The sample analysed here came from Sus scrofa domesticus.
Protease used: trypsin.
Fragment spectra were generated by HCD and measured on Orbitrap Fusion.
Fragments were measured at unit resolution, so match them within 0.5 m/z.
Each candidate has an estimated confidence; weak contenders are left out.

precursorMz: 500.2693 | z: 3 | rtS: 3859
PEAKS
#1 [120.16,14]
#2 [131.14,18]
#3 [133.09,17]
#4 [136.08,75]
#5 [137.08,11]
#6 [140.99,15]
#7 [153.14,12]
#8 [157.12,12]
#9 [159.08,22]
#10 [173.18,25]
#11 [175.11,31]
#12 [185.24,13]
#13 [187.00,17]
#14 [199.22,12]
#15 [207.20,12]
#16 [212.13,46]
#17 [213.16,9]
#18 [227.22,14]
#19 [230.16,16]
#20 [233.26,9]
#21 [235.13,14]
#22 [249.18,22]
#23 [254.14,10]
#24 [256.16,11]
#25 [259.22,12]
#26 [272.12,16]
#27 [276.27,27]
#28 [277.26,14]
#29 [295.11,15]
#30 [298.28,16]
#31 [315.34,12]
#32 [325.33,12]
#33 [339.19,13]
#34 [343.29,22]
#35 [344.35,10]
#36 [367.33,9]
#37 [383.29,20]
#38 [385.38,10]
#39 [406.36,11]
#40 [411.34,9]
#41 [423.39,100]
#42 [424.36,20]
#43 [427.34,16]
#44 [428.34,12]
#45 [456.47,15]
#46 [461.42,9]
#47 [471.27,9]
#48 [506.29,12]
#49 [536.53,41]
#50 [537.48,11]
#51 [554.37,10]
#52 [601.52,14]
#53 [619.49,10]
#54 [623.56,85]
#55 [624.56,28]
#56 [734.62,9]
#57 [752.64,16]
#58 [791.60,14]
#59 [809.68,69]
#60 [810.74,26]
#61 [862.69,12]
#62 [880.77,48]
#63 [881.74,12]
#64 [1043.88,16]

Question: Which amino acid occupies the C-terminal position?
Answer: R, that is, arginine.

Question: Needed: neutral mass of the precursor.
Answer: 1497.786 Da, found by subtracting 1.00728 from the m/z and multiplying the difference by 3.

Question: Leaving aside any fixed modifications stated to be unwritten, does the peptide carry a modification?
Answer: Negative.

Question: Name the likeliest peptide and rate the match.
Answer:
1. ASALLYAGESLFTR [99%]

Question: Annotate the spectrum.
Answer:
mz,ion
423.39,y3+
623.56,y5+
136.08,immonium Y
809.68,y7+
880.77,y8+
212.13,y3++ or b3-H2O+
536.53,y4+
175.11,y1+
624.56,y5+ 13C
276.27,y2+
810.74,y7+ 13C
343.29,b4+
159.08,b2+
424.36,y3+ 13C
131.14,a2+
230.16,b3+
752.64,y6+
456.47,b5+
120.16,immonium F
601.52,b6-H2O+
881.74,y8+ 13C
325.33,b4-H2O+
406.36,y3-NH3+
537.48,y4+ 13C
619.49,b6+
734.62,y6-H2O+